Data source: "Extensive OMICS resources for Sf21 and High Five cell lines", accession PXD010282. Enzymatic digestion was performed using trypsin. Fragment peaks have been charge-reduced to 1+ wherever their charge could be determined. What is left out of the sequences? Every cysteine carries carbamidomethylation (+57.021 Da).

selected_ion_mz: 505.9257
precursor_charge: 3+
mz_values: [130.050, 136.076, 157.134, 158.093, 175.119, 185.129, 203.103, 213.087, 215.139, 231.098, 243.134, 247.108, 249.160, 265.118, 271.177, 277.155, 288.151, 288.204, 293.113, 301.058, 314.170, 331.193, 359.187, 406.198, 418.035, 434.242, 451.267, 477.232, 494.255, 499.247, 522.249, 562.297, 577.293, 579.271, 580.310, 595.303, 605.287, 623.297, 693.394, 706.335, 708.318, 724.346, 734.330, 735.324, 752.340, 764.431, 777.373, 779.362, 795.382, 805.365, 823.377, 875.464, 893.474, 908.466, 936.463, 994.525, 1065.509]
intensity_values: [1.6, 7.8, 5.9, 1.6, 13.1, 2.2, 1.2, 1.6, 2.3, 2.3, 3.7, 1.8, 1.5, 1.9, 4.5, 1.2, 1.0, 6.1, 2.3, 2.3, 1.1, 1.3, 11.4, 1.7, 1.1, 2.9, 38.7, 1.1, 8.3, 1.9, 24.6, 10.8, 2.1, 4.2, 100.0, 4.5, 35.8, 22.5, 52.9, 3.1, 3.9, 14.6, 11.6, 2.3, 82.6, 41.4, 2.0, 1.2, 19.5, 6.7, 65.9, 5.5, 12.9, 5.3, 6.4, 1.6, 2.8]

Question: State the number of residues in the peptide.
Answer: 12 residues in total.

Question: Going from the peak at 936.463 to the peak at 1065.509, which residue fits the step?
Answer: The gap equals 129.046 and corresponds to glutamate (E), which has a residue mass of 129.043.

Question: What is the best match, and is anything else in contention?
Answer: RMAYTEAIEYLR (confidence 0.99)

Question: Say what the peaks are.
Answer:
175.119: y1
288.204: y2
451.267: y3
580.310: y4
693.394: y5
764.431: y6
893.474: y7
994.525: y8
288.151: b2
359.187: b3
522.249: b4
623.297: b5
752.340: b6
823.377: b7
936.463: b8
1065.509: b9
158.093: y1-NH3
271.177: y2-NH3
434.242: y3-NH3
562.297: y4-H2O
875.464: y7-H2O
605.287: b5-H2O
734.330: b6-H2O
805.365: b7-H2O
331.193: a3
494.255: a4
595.303: a5
724.346: a6
795.382: a7
908.466: a8
157.134: internal-AI-CO
185.129: internal-AI
203.103: internal-TE-CO
213.087: internal-TE-H2O
215.139: internal-IE-CO
231.098: internal-TE
243.134: internal-IE
247.108: internal-YT-H2O
249.160: internal-YL-CO
265.118: internal-YT
277.155: internal-YL
293.113: internal-EY
314.170: internal-EAI
406.198: internal-IEY
477.232: internal-AIEY
136.076: imm Y

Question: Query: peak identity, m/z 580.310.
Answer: You are looking at y4 at m/z 580.310, which corresponds to the last 4 residues (EYLR), charge 1+.

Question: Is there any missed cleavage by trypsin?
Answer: Yes, 1: after R1.

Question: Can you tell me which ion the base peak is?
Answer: The annotation at m/z 580.310 is y4, which stands for the last 4 residues (EYLR), charge 1+.